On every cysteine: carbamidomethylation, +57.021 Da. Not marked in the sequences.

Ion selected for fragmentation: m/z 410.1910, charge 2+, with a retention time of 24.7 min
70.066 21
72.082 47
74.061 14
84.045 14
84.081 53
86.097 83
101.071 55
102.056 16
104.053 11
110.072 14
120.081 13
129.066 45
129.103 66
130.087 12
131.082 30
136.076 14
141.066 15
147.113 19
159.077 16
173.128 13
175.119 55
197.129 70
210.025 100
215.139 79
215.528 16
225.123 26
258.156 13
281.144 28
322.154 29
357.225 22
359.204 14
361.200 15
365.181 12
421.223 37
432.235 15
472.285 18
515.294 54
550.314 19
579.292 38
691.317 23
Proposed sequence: GAGSDAWR - good, 95%
Modifications: none; Precursor mass error: +0.4 ppm; Cleavages seen: 4 of 7; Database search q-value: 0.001
Interpreted peaks:
70.066 21 ?
72.082 47 ?
74.061 14 ?
84.045 14 ?
84.081 53 ?
86.097 83 ?
101.071 55 a2
102.056 16 ?
104.053 11 ?
110.072 14 ?
120.081 13 ?
129.066 45 b2
129.103 66 ?
130.087 12 ?
131.082 30 ?
136.076 14 ?
141.066 15 ?
147.113 19 ?
159.077 16 ?
173.128 13 ?
175.119 55 y1
197.129 70 ?
210.025 100 ?
215.139 79 ?
215.528 16 ?
225.123 26 ?
258.156 13 ?
281.144 28 ?
322.154 29 ?
357.225 22 ?
359.204 14 ?
361.200 15 y2
365.181 12 ?
421.223 37 ?
432.235 15 y3
472.285 18 ?
515.294 54 ?
550.314 19 ?
579.292 38 ?
691.317 23 y6

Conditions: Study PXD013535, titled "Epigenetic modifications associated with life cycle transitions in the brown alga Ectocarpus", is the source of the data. The sample comes from Ectocarpus siliculosus. Conditions of this sample: strain: Ec32; material: histones from isolated nuclei; extract: acid-extracted histones, SDS-PAGE gel band, protease digest. Proteolysis: trypsin. Spectra from Q Exactive HF-X, fragmentation method HCD.